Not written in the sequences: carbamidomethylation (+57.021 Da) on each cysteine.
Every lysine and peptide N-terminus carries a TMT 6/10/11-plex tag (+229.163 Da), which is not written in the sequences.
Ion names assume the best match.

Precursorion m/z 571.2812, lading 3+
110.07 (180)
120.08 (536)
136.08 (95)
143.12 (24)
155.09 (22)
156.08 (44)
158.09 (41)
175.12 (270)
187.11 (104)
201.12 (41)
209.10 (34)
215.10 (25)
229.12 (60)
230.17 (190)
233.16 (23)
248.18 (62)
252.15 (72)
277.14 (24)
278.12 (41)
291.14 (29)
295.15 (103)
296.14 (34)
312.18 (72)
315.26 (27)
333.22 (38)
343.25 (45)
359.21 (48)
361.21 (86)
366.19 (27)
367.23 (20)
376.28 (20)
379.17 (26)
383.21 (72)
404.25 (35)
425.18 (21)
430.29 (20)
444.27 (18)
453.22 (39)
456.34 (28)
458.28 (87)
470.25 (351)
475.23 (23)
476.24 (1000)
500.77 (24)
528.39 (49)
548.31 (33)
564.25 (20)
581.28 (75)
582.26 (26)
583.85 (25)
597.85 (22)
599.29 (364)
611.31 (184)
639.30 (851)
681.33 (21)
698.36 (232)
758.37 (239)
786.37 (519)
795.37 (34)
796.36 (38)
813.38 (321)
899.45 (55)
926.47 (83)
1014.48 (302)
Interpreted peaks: {"immonium H": 110.07, "immonium F": 120.08, "immonium Y": 136.08, "y(1)-NH3+": 158.09, "y(1)+": 175.12, "int. DV-CO": 187.11, "int. LD-CO": 201.12, "int. AH": 209.10, "int. DV": 215.10, "int. LD": 229.12, "intact tag": 230.17, "int. SAH-H2O": 278.12, "y(5)-H2O++": 291.14, "y(2)-NH3+": 295.15, "int. SAH": 296.14, "y(2)+": 312.18, "a(1)+": 333.22, "b(1)+": 361.21, "y(3)-NH3+": 366.19, "y(3)+": 383.21, "int. ESAH": 425.18, "y(4)-NH3+": 453.22, "y(4)+": 470.25, "b(2)+": 476.24, "y(5)-H2O+": 581.28, "y(5)-NH3+": 582.26, "y(5)+": 599.29, "a(3)+": 611.31, "b(3)+": 639.30, "y(6)-NH3+": 681.33, "y(6)+": 698.36, "a(4)+": 758.37, "b(4)+": 786.37, "y(7)-H2O+": 795.37, "y(7)-NH3+": 796.36, "y(7)+": 813.38, "b(5)+": 899.45, "y(8)+": 926.47, "b(6)+": 1014.48}
Proposed peptide: MDYFLDVESAHR
Confidence: secure
Mods: only the fixed ones | Formula: C73[13C]4H115N18[15N]O23S | Error: -1.2 ppm | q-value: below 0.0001 | Protein match: Phosphatase and actin regulator 1 (Phactr1, Q2M3X8) | Organism: Mus musculus | Precursor neutral mass: 1710.822 Da

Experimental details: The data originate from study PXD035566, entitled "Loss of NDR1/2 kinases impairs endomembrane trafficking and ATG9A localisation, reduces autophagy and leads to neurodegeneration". Source organism: Mus musculus. Experimental condition: strain: C57BL/6J background; material: hippocampus; time: postnatal day 20; extract: total proteome (phospho-enrichment flow-through), high-pH reversed-phase fraction; tmt mix: 5 control and 5 Ndr1/2 double knockout hippocampi; fraction: high-pH fraction 4. Digest: trypsin. The mass spectrometer used was Orbitrap Eclipse, with HCD as the fragmentation method.